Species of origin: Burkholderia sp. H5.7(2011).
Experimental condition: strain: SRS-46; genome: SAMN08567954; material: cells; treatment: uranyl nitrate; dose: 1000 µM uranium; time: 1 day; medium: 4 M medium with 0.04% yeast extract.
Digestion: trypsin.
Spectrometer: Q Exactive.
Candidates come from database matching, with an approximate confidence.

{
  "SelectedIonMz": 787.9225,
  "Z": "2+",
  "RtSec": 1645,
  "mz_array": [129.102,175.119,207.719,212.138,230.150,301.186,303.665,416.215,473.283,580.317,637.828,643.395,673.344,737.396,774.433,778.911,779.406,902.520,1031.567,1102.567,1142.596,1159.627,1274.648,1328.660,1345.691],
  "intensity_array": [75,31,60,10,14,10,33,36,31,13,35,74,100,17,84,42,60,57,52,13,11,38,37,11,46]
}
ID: TKADQEKMGLALNR
Confidence: confident
Could also be: -
Calculated monoisotopic mass: 1573.8246 Da; Error: +3.7 ppm; Share of listed intensity explained: 83%; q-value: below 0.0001; Neutral mass: 1573.830 Da; Residues the ladder does not order: G9-L10, A11-N13
Ion assignments: 175.119 is y_1, 212.138 is b_2-H2O, 230.150 is b_2, 301.186 is b_3, 416.215 is b_4, 473.283 is y_4, 580.317 is y_10(2+), 637.828 is y_11(2+), 643.395 is y_6, 673.344 is y_12(2+), 737.396 is y_13(2+), 774.433 is y_7, 778.911 is parent-H2O(2+), 779.406 is parent-NH3(2+), 902.520 is y_8, 1031.567 is y_9, 1102.567 is b_10, 1142.596 is y_10-NH3, 1159.627 is y_10, 1274.648 is y_11, 1328.660 is y_12-NH3, 1345.691 is y_12